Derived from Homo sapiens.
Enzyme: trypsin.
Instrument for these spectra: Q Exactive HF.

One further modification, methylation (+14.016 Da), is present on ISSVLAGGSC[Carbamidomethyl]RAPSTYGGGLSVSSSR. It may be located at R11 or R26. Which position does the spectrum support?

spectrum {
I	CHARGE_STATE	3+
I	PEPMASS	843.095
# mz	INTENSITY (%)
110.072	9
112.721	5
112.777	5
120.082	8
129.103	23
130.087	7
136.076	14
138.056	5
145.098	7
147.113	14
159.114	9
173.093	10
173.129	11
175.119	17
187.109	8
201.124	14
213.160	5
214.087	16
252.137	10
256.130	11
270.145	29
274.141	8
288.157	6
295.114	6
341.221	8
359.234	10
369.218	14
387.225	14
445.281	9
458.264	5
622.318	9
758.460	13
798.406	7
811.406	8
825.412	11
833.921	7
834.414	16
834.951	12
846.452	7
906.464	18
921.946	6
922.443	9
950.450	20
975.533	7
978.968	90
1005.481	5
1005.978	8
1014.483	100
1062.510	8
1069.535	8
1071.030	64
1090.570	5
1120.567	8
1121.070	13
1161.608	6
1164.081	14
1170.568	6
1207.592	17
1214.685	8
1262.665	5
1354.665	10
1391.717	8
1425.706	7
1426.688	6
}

The modification is placed on R11, which gives ISSVLAGGSC[Carbamidomethyl]R[Methyl]APSTYGGGLSVSSSR. The modification must be on R11, not on R26, to fit y1 at 175.119, y10 at 906.464 and y14 at 1354.665.

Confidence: 0.90
Ions assigned: 175.119 = y1, 622.318 = y6, 906.464 = y10, 1069.535 = y11, 1170.568 = y12, 1354.665 = y14, 1425.706 = y15, 798.406 = y16 2+, 921.946 = y18 2+, 950.450 = y19 2+, 978.968 = y20 2+, 1014.483 = y21 2+, 1071.030 = y22 2+, 1120.567 = y23 2+, 1164.081 = y24 2+, 1207.592 = y25 2+, 201.124 = b2, 288.157 = b3, 387.225 = b4, 811.406 = b16 2+, 1005.481 = y21-H2O 2+, 1005.978 = y21-NH3 2+, 1062.510 = y22-NH3 2+, 270.145 = b3-H2O, 369.218 = b4-H2O, 173.129 = a2, 159.114 = internal-SV-CO, 187.109 = internal-SV, 213.160 = internal-VL, 256.130 = internal-APS, 274.141 = internal-SSV, 341.221 = internal-VLAG, 136.076 = immonium Y, 922.443 = y18 2+ iso1, 1121.070 = y23 2+ iso1